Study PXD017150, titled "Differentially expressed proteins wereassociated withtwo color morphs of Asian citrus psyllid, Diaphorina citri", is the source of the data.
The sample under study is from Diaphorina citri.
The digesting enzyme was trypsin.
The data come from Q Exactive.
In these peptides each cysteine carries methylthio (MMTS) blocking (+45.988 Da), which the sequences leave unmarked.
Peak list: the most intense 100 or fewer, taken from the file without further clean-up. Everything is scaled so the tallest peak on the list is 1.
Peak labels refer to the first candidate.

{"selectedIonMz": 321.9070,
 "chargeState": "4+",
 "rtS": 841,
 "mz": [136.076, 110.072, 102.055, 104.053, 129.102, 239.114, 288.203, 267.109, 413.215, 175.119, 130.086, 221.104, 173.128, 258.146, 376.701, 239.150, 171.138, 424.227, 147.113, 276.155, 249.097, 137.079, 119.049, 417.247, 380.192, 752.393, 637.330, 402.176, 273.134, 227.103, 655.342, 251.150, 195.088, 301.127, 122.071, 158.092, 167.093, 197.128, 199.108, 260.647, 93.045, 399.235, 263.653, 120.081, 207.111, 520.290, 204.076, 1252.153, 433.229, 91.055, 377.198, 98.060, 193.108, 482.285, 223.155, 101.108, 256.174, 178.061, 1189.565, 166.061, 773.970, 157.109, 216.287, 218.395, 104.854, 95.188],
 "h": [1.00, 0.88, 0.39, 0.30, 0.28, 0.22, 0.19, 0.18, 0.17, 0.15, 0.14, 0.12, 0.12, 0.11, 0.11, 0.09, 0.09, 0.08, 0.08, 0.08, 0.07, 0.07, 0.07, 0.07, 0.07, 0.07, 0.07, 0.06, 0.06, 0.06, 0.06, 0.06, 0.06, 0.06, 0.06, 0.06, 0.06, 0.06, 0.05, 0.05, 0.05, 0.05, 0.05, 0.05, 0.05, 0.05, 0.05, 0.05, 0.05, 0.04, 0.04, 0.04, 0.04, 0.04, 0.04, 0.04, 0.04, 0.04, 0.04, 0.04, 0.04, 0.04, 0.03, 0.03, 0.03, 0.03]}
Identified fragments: 136.076 imm Y | 110.072 imm H | 102.055 imm E | 104.053 imm M | 129.102 y1-H2O | 239.114 internal TH | 267.109 internal HE | 413.215 y3 | 130.086 y1-NH3 | 221.104 internal TH-H2O | 258.146 y2-H2O | 376.701 y6++ | 147.113 y1 | 276.155 y2 | 249.097 internal HE-H2O | 137.079 imm Y M+1 | 380.192 internal EIH | 752.393 y6 | 637.330 y5-H2O | 402.176 internal THY | 273.134 internal HY-CO | 227.103 internal PE | 655.342 y5 | 251.150 internal IH | 301.127 internal HY | 199.108 internal PE-CO | 263.653 y4++ | 207.111 y3++ | 223.155 internal IH-CO | 101.108 imm K
Interpretation: MTHYPEIHEK
Confidence: confident
Elemental formula: C57H85N15O17S; Explained intensity: 70%; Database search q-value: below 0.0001; Protein: Uncharacterized abhydrolase domain-containing protein DDB_G0269086-like isoform X1 (LOC103514494, A0A1S4EHR3); Measured neutral mass: 1283.599 Da; Order not fixed by the main ion series: M1-Y4